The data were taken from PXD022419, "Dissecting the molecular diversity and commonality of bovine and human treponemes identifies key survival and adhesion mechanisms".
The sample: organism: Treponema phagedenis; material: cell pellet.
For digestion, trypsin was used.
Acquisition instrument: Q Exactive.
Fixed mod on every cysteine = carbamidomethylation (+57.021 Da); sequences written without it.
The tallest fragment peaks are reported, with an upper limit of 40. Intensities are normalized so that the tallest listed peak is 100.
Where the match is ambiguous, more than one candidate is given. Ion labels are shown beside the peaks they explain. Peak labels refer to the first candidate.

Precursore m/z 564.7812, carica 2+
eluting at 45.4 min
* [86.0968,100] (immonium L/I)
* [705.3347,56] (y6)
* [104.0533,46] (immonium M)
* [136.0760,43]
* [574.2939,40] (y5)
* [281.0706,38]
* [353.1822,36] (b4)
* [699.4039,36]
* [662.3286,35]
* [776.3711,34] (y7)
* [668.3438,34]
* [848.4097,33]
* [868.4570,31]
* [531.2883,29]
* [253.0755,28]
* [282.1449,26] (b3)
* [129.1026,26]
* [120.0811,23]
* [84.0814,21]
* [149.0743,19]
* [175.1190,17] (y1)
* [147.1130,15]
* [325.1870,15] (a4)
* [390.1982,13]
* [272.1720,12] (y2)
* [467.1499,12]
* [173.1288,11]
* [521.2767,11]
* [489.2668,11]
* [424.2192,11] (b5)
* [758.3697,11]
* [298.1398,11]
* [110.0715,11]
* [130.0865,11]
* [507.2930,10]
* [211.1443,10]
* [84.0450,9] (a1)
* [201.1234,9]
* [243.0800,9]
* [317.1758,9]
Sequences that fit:
1. [Gln->pyro-Glu]-QGLAAMSTNPR, 0.90
Elemental formula: C46H77N15O16S
Theoretical neutral mass: 1127.5393 Da
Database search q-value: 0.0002
Protein match: Single-stranded-DNA-specific exonuclease RecJ (recJ, A0A0B7GSF0)